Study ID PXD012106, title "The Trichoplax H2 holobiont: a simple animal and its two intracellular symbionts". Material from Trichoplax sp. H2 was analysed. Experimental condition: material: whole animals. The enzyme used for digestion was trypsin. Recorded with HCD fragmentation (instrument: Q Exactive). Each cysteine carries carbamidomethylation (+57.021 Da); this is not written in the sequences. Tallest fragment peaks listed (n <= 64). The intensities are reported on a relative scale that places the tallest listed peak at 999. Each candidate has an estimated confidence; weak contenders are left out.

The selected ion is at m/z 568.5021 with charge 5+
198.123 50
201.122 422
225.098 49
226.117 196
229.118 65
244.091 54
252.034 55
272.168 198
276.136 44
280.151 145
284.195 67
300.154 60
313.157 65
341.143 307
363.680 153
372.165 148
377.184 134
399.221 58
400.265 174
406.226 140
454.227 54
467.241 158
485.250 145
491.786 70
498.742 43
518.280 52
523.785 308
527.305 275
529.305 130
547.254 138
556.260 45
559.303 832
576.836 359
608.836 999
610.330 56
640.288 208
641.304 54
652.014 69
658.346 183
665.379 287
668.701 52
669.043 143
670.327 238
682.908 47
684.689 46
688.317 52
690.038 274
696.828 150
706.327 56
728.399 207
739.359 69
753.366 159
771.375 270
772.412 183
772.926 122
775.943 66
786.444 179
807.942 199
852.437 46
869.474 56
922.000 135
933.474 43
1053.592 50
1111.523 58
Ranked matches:
#1 FSHLGQTPQDIADVIVALM[+15.9949]KEEKPR (0.99)
Modifications: oxidation on M19; Mass error: -0.2 ppm; Intensity explained: 83%; Bond coverage: 17 of 24; Protein match: Retinol dehydrogenase 8 (TRIADDRAFT_63470, B3RJC7); Measured neutral mass: 2837.474 Da
Annotated peaks:
198.123 50 internal-PQ-CO
201.122 422 internal-DI-CO
225.098 49 internal-SH
226.117 196 internal-PQ
229.118 65 internal-DI
244.091 54 internal-QD
252.034 55 ?
272.168 198 y2
276.136 44 internal-M[+15.9949]K
280.151 145 ?
284.195 67 internal-IVA
300.154 60 internal-DIA
313.157 65 ?
341.143 307 internal-PQD
363.680 153 ?
372.165 148 b3
377.184 134 b7-H2O 2+
399.221 58 internal-IADV
400.265 174 y3
406.226 140 y10 3+
454.227 54 internal-PQDI
467.241 158 y7 2+
485.250 145 b4
491.786 70 y8-CH4SO 2+
498.742 43 b9 2+
518.280 52 ?
523.785 308 y8 2+
527.305 275 y9-CH4SO 2+
529.305 130 y4
547.254 138 b10-H2O 2+
556.260 45 b10 2+
559.303 832 y9 2+
576.836 359 y10-CH4SO 2+
608.836 999 y10 2+
610.330 56 ?
640.288 208 internal-PQDIAD
641.304 54 ?
652.014 69 ?
658.346 183 y5
665.379 287 y11 2+
668.701 52 ?
669.043 143 ?
670.327 238 b6
682.908 47 ?
684.689 46 ?
688.317 52 ?
690.038 274 y18 3+
696.828 150 b13-H2O 2+
706.327 56 ?
728.399 207 ?
739.359 69 ?
753.366 159 b7-H2O
771.375 270 b7
772.412 183 ?
772.926 122 ?
775.943 66 y14-CH4SO 2+
786.444 179 y6
807.942 199 y14 2+
852.437 46 b16-H2O 2+
869.474 56 y7-CH4SO
922.000 135 y16 2+
933.474 43 y7
1053.592 50 ?
1111.523 58 b10